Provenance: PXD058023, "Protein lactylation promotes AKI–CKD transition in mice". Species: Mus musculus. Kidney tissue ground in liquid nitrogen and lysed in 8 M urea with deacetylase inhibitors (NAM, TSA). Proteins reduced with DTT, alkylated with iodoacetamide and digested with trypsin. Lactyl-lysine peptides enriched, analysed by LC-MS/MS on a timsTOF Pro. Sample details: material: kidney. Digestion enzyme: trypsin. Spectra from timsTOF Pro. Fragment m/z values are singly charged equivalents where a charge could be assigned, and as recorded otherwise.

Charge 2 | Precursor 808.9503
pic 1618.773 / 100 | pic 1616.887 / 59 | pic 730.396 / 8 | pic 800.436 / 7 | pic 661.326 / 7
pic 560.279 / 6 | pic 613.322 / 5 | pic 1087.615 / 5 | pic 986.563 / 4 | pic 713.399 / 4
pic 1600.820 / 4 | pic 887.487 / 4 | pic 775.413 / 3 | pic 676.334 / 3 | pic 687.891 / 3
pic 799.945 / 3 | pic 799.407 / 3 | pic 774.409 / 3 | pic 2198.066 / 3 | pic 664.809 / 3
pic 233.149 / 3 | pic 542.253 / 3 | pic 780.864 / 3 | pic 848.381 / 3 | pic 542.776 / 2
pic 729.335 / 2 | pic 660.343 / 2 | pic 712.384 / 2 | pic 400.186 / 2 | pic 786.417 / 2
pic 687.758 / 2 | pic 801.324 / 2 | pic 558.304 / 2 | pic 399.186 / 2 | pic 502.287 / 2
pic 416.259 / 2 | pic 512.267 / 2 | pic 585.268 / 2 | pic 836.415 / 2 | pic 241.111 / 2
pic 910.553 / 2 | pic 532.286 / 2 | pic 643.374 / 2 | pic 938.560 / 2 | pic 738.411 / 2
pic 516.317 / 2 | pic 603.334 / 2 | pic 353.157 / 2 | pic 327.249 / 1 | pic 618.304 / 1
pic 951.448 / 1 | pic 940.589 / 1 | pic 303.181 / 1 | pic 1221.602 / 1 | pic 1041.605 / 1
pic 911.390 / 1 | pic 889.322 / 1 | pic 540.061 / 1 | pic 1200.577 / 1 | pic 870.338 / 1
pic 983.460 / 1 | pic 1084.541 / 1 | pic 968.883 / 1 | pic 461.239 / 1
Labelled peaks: 303.181 y2, 560.279 y4, 661.326 y5, 774.409 y6, 887.487 y7, 986.563 y8, 1087.615 y9, 687.891 y11++, 730.396 b6, 512.267 b4-H2O, 613.322 b5-H2O, 712.384 b6-H2O, 938.560 b8-H2O, 799.945 p-H2O++, 800.436 p-NH3++, 1616.887 p
Top hit: IESK(+72.02)TVIITQEQR (75%) or something else (25%)
Measured neutral mass: 1615.886 Da